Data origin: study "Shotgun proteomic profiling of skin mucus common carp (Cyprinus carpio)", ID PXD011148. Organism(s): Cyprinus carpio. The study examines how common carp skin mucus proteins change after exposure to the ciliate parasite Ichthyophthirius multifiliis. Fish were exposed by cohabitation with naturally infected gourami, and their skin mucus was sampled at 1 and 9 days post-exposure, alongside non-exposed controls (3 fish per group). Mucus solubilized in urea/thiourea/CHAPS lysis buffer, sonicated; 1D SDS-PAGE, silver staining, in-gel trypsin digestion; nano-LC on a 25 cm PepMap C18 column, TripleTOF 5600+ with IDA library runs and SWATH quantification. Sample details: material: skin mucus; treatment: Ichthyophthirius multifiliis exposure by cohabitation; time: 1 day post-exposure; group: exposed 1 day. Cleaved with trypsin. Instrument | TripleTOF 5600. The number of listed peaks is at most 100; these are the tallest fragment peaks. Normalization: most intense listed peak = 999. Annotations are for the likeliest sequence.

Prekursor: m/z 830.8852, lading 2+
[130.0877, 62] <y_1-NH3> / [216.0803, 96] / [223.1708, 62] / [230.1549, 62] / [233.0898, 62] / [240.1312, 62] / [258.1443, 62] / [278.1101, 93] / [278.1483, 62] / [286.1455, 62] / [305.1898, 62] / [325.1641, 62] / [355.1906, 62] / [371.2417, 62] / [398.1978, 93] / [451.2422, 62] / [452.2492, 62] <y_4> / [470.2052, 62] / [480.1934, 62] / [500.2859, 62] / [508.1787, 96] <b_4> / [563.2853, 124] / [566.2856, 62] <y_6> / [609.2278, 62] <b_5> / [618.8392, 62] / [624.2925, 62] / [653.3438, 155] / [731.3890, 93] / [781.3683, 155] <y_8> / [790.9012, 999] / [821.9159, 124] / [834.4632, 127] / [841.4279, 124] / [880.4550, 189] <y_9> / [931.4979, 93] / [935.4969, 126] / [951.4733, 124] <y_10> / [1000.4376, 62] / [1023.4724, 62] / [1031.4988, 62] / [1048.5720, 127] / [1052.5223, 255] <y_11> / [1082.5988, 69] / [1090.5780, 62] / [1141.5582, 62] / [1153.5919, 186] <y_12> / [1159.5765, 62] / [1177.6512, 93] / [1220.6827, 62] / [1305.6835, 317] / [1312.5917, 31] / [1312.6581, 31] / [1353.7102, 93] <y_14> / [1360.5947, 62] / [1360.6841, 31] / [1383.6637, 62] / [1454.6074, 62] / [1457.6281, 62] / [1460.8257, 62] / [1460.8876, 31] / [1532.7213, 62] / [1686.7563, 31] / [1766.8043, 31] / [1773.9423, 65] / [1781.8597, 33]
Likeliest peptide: C[Carbamidomethyl]M[Oxidation]SLTTAVQSGGFSAK
Reliability: firm
PTMs: carbamidomethylation on C1 and oxidation on M2 | Precursor error: -2.3 ppm | Intensity explained: 21% | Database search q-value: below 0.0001 | Stretches of unproven order: C1-M2, S3-L4, Q9-S10, F13-K16